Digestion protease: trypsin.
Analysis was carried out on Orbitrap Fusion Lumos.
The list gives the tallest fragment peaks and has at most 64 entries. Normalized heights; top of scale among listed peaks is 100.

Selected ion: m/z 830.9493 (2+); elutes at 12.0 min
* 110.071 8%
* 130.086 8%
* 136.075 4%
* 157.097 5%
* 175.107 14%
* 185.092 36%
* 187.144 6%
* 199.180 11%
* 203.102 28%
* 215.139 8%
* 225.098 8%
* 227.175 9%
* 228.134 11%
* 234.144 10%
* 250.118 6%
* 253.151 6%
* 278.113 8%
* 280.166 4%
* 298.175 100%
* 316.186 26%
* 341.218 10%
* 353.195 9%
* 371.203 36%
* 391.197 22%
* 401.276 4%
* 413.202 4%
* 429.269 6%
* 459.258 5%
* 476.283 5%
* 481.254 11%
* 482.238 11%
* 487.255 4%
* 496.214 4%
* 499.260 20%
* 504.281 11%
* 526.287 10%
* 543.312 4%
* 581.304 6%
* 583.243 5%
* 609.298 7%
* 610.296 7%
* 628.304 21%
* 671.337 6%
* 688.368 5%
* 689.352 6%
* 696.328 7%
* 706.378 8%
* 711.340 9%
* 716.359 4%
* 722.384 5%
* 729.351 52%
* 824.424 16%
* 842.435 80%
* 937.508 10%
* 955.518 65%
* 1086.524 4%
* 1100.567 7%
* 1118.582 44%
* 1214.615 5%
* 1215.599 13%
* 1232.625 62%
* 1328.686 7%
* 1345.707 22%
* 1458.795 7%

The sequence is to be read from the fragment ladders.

Since the precursor at m/z 830.9493 has charge 2+, its neutral mass is 1659.884 Da.

y series, C-terminal end first, starting from the mass of water plus a proton (19.018):
y2 234.144: +215.126 = a gap consistent with K + S
y3 371.203: +137.059 = H
y4 499.260: +128.057 = Q
y5 628.304: +129.044 = E
y6 729.351: +101.047 = T
y7 842.435: +113.084 = L/I
y8 955.518: +113.083 = L/I
y9 1118.582: +163.064 = Y
y10 1232.625: +114.043 = N
y11 1345.707: +113.082 = L/I
y12 1458.795: +113.088 = L/I
Final y -> MH+: 202.10 = a gap consistent with A + M, or T + T

With a proton (1.007) as the starting point, the b ladder from the N-terminus reads:
b2 203.102: +202.095 = a gap consistent with A + M, or T + T
b3 316.186: +113.084 = L/I
b4 429.269: +113.083 = L/I
b5 543.312: +114.043 = N
b6 706.378: +163.066 = Y

Result: <gap 202.095>LLNYLLTEQH<gap 215.126>, incomplete where a mass is shown. Read L as L or I.

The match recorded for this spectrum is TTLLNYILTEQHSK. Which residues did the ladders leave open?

202.095 = TT (calculated 202.095)
215.126 = SK (calculated 215.127)
Calculated mass 1659.883 Da; observed 1659.884 Da.

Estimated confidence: 99%
Explained peaks: imm(H) 110.071; y1-NH3 130.086; imm(Y) 136.075; a2 175.107; b2-H2O 185.092; internal-TL-CO 187.144; internal-LL-CO 199.180; b2 203.102; internal-TL 215.139; internal-HS 225.098; internal-LL 227.175; internal-LN 228.134; y2 234.144; internal-NY-CO 250.118; internal-NY 278.113; b3-H2O 298.175; b3 316.186; internal-LLN 341.218; y3-H2O 353.195; y3 371.203; internal-LNY 391.197; a4 401.276; b4 429.269; y4-H2O 481.254; y4-NH3 482.238; internal-TEQH 496.214; y4 499.260; internal-LLNY 504.281; b5-NH3 526.287; b5 543.312; y5-H2O 610.296; y5 628.304; b6-H2O 688.368; b6-NH3 689.352; b6 706.378; y6-H2O 711.340; y6 729.351; y7-H2O 824.424; y7 842.435; y8-H2O 937.508; y8 955.518; y9-H2O 1100.567; y9 1118.582; y10-H2O 1214.615; y10-NH3 1215.599; y10 1232.625; y11-NH3 1328.686; y11 1345.707; y12 1458.795